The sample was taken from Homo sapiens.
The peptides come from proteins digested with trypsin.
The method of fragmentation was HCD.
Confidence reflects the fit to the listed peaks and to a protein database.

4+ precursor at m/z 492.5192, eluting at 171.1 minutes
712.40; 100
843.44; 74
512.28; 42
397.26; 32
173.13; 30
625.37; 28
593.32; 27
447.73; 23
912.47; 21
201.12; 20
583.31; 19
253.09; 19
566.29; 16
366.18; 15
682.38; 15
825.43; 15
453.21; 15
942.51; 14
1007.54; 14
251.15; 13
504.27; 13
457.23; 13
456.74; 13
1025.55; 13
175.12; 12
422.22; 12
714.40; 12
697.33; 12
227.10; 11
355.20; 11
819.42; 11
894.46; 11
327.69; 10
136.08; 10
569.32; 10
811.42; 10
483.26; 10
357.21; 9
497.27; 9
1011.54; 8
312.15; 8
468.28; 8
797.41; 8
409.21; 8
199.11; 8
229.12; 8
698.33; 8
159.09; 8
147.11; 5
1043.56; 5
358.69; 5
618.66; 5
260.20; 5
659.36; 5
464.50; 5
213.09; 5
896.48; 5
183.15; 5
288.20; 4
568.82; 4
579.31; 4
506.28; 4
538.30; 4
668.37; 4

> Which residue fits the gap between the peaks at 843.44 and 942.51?
The observed gap, 99.07, agrees with the residue mass of valine (V), 99.07.

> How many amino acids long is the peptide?
It has 17 residues.

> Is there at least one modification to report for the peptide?
No modification to report.

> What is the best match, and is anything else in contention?
LPEKLDVETVMSIDHLK
Match confidence: near certain, 99%

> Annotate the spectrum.
147.11 → y1 +K
260.20 → y2 +L
397.26 → y3 +H
512.28 → y4 +D
625.37 → y5 +I
712.40 → y6 +S
843.44 → y7 +M
422.22 → y7++
942.51 → y8 +V
1043.56 → y9 +T
618.66 → y16+++
468.28 → b4
1025.55 → b9
825.43 → y7-H2O
1007.54 → b9-H2O
504.27 → b9-H2O++
183.15 → a2
173.13 → int(TV-CO)
199.11 → int(PE-CO)
201.12 → int(TV)
227.10 → int(PE)
229.12 → int(LD)
251.15 → int(HL)
253.09 → int(DH)
355.20 → int(PEK)
366.18 → int(IDH)
453.21 → int(SIDH)
583.31 → int(PEKLD)
682.38 → int(PEKLDV)

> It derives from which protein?
Protein TASOR (TASOR, Q9UK61), residues 387 to 403.